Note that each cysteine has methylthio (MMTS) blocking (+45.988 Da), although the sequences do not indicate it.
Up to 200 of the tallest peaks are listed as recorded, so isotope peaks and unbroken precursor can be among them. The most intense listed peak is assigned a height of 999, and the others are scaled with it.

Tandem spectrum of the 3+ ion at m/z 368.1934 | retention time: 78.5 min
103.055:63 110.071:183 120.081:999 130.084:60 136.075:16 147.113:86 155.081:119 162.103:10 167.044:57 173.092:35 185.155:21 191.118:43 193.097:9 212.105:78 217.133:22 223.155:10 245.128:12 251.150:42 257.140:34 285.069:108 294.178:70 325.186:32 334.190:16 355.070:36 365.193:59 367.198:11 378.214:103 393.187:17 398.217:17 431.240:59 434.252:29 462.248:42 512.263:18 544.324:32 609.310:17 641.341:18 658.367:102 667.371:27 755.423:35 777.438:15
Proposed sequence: EAFPNLHFK, near certain
Chemical formula: C53H75N13O13
Theoretical neutral mass: 1101.5607 Da
Error: -2.1 ppm
Share of listed intensity explained: 72%
Precursor neutral mass: 1101.558 Da
Residues the ladder does not order: E1-F3
Fragment ions: 110.071 [immonium H] | 120.081 [immonium F] | 147.113 [y1+] | 173.092 [a2+] | 217.133 [int FP-CO] | 223.155 [int LH-CO] | 245.128 [int FP] | 251.150 [int LH] | 294.178 [y2+] | 325.186 [int PNL] | 365.193 [int NLH] | 378.214 [y6++] | 398.217 [int LHF] | 431.240 [y3+] | 462.248 [int PNLH] | 512.263 [int NLHF] | 544.324 [y4+] | 609.310 [int PNLHF] | 641.341 [y5-NH3+] | 658.367 [y5+] | 755.423 [y6+]

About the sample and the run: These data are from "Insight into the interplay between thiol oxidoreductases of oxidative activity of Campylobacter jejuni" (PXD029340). The sample analysed here came from Campylobacter jejuni subsp. jejuni 81116. Sample conditions: strain: 81116; genome: CP000814; material: cells; extract: periplasmic proteins (osmotic shock, TCA precipitation); medium: BHI with 5% fetal bovine serum; time: 16-18 h; setting: microaerobic, 37 °C. Proteins were subjected to digestion with trypsin. The measurements were made on Q Exactive.